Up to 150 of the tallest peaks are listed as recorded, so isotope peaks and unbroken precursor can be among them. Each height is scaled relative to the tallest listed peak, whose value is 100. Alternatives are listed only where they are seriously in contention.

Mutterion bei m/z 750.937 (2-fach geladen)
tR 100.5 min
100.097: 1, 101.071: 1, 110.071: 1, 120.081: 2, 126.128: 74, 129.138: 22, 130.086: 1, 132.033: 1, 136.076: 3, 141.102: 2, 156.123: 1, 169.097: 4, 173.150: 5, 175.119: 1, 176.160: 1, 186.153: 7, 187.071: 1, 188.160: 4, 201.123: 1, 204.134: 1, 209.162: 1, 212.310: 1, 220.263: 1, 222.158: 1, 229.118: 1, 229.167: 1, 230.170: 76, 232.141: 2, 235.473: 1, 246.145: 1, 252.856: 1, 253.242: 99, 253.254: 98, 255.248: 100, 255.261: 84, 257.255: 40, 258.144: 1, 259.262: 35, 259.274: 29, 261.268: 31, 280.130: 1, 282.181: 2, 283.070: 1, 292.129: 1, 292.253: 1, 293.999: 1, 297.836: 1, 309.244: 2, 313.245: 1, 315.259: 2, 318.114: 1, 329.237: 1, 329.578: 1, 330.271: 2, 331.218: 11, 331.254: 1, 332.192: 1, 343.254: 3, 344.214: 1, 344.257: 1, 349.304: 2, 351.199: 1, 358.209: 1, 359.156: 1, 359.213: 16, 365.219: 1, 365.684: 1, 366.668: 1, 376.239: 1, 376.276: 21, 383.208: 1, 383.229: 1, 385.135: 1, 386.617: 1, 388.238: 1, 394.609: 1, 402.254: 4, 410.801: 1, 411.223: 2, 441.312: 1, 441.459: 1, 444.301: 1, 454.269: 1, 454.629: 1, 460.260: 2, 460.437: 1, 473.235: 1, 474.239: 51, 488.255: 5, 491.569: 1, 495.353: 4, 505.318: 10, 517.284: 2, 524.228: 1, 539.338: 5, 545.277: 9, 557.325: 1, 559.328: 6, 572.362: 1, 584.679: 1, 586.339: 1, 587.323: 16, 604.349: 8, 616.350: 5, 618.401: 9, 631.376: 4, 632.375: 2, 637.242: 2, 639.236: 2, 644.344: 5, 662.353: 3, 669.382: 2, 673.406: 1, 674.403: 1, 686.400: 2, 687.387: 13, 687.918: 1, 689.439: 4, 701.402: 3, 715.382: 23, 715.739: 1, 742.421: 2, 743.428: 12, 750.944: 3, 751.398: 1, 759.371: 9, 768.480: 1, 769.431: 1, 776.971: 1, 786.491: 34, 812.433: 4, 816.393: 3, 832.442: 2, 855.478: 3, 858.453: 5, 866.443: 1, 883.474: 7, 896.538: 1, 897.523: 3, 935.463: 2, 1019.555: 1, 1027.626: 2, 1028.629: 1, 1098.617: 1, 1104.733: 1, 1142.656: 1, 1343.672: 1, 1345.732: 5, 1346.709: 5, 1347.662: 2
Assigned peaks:
101.071	immonium Q
126.128	reporter ion
129.138	reporter ion
230.170	intact tag
282.181	internal PAL
331.218	a1
359.213	b1
376.276	y1
411.223	internal PALE
474.239	b2
505.318	y2
559.328	a3
587.323	b3
618.401	y3
687.387	a4
689.439	y4
715.382	b4
742.421	precursor-NH3^2
768.480	y5-H2O
786.491	y5
812.433	b5
855.478	a6
866.443	b6-NH3
883.474	b6
896.538	y6-H2O
897.523	y6-NH3
1027.626	y7
1028.629	y7 isotope
1142.656	y8
Leading candidate: [TMT6plex]-EDLQPALEK[TMT6plex]
Match probability: 99%
Calculated monoisotopic mass: 1499.8601 Da
Matched intensity: 36%
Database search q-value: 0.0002
Source protein: Signal recognition particle receptor subunit alpha (MGAL_10B015751, A0A8B6DKL4)
Protein positions: 336-344
Species: Mytilus galloprovincialis
Precursor neutral mass: 1499.859 Da

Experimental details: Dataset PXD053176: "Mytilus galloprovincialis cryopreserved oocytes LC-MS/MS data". Sample origin: Mytilus galloprovincialis. Sample conditions: material: oocytes; multiplexed conditions: seawater control, DMSO 1.5 M, ethylene glycol 1.5 M, each cryoprotectant with flash freezing or monitored slow freezing; fraction: 3. Proteolysis: trypsin. The spectra were recorded on LTQ Orbitrap Elite.